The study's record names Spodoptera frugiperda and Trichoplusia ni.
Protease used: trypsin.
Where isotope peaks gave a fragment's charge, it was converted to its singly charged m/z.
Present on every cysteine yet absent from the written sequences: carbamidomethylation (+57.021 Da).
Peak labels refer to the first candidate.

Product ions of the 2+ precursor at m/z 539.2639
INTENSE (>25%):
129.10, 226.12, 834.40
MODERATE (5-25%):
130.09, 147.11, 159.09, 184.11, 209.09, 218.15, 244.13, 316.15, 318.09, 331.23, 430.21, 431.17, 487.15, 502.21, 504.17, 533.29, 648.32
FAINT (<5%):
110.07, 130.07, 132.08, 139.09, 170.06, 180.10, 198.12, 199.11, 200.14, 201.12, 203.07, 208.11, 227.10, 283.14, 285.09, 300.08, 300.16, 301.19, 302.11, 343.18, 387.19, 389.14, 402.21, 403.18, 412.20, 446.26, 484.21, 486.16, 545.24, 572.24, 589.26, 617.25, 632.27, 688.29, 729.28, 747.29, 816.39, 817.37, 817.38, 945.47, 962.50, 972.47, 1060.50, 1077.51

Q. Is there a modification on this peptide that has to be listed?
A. None to report.

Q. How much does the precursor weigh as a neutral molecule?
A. Using (m/z − 1.00728) × 2, the mass is 1076.513 Da.

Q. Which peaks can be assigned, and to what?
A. y1 +K = 147.11, y2 +A = 218.15, y3 +L = 331.23, y4 +D = 446.26, y5 +S = 533.29, y6 +D = 648.32, y7 +W = 834.40, y8 +K = 962.50, b2 +DK = 244.13, b3 +W = 430.21, b4 +D = 545.24, b5 +S = 632.27, b6 +D = 747.29, y1-H2O = 129.10, y1-NH3 = 130.09, y2-H2O = 200.14, y2-NH3 = 201.12, y6-NH3²⁺ = 316.15, y7-H2O = 816.39, y7-NH3 = 817.37, y8-NH3 = 945.47, b2-H2O = 226.12, b2-NH3 = 227.10, b3-H2O = 412.20, b6-H2O = 729.28, a3 = 402.21, DS internal = 203.07, DSD-H2O internal = 300.08, DLA internal = 300.16, WD internal = 302.11, DSD internal = 318.09, SDLA internal = 387.19, WDS internal = 389.14, DSDL internal = 431.17, WDSD internal = 504.17, immonium W = 159.09

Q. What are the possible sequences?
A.
* DKWDSDLAK 99%

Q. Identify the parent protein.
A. Fatty acid synthase (SFRICE_016610, A0A2H1WN88, Spodoptera frugiperda), residues 796 to 804; number of other genes with the same peptide: 2.

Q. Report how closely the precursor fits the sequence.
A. We calculate m/z 539.2642, so the error is -0.5 ppm.